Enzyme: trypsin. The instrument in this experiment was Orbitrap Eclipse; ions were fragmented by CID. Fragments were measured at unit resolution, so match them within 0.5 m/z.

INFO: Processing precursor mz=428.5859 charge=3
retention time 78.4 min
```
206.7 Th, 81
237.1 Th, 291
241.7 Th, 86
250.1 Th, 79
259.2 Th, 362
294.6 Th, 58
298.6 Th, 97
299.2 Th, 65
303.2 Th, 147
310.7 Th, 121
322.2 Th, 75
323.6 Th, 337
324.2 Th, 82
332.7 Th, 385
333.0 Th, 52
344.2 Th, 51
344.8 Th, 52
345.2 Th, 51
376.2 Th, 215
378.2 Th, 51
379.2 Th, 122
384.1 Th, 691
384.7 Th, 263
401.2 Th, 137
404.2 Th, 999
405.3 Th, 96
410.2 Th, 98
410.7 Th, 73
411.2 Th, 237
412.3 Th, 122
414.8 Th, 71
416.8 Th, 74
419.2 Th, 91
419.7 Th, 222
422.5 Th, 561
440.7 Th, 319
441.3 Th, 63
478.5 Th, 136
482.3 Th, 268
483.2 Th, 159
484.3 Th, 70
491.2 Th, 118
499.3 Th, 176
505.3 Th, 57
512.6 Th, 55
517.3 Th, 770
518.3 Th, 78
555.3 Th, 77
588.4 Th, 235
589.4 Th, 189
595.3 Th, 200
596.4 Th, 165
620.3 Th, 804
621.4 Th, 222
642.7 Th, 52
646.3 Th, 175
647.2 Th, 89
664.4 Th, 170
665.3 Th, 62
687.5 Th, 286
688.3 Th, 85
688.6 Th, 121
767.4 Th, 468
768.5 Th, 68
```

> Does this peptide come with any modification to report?
Yep: a TMTpro tag on the N-terminus.

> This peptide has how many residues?
Residues: 8.

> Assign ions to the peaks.
259.2 [y4(2+)], 303.2 [y2], 332.7 [y5(2+)], 376.2 [b1], 384.1 [b4(2+)], 404.2 [y3], 405.3 [y3+i], 422.5 [precursor-H2O(3+)], 440.7 [b5(2+)], 482.3 [b6-H2O(2+)], 491.2 [b6(2+)], 517.3 [y4], 518.3 [y4+i], 555.3 [b7(2+)], 620.3 [b3], 621.4 [b3+i], 664.4 [y5], 665.3 [y5+i], 767.4 [b4], 768.5 [b4+i]

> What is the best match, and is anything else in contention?
(+304.21)-APFFLTQR (0.99)

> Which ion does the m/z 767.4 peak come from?
It is b4 at m/z 767.4: the first 4 residues (APFF), charge 1+.

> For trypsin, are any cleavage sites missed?
No site was missed.